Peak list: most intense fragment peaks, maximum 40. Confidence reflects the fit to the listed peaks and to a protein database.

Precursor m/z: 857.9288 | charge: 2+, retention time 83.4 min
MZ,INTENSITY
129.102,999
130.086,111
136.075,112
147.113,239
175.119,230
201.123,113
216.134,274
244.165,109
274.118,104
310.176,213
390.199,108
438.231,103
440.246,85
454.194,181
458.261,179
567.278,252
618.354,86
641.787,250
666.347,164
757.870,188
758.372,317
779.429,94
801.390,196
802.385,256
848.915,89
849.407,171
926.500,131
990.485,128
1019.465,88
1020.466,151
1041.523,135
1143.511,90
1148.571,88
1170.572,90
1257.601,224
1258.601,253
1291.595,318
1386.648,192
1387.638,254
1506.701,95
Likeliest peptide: ISKESEDFIVEQYK [0.99]
PTMs: none
Molecular formula: C77H119N17O27
Calculated mass: 1713.8461 Da
Mass error: -1.8 ppm
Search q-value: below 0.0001
Precursor neutral mass: 1713.843 Da
Peak labels: 129.102 y1-H2O+; 130.086 y1-NH3+; 136.075 imm. Y; 147.113 y1+; 201.123 b2+; 216.134 int(SK); 310.176 y2+; 438.231 y3+; 440.246 b4-H2O+; 458.261 b4+; 567.278 y4+; 666.347 y5+; 757.870 y12++; 758.372 y12++ iso1; 779.429 y6+; 801.390 y13++; 848.915 precursor-H2O++; 849.407 precursor-NH3++; 926.500 y7+; 1041.523 y8+; 1148.571 b10+; 1170.572 y9+; 1257.601 y10+; 1258.601 y10+ iso1; 1386.648 y11+

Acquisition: Species in the dataset: Homo sapiens and Mus musculus. Peptides were produced with trypsin as the protease. Mass spectrometer used: Q Exactive.